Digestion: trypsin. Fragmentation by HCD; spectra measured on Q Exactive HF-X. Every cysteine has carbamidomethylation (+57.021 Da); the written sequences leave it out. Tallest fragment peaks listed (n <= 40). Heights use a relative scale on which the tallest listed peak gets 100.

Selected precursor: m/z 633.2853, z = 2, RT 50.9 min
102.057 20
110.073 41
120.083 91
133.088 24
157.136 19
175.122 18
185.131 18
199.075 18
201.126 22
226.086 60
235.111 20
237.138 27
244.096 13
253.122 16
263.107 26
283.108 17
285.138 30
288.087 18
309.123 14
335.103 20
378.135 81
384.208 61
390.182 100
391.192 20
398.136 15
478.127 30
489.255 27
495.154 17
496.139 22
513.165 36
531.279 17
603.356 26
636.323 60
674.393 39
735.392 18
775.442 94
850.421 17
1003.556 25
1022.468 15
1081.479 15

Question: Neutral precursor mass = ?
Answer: Mass (neutral) 1264.556 Da, computed as (m/z − 1.00728) × 2.

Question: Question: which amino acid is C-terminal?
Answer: S, serine.

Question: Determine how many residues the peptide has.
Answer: Peptide length = 11 residues.

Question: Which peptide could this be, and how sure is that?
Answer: ENGDDVFVHFS, secure

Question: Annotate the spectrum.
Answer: 102.057 = a1; 110.073 = imm(H); 120.083 = imm(F); 226.086 = b2-H2O; 235.111 = y2-H2O; 237.138 = int. VH; 244.096 = b2; 253.122 = y2; 283.108 = b3-H2O; 285.138 = int. HF; 288.087 = int. GDD; 384.208 = int. FVH; 390.182 = y3; 398.136 = b4-H2O; 489.255 = y4; 513.165 = b5-H2O; 531.279 = int. FVHF; 636.323 = y5; 735.392 = y6; 850.421 = y7; 1022.468 = y9

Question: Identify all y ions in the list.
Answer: y2, y3, y4, y5, y6, y7 and y9.

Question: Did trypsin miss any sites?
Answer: Zero missed sites.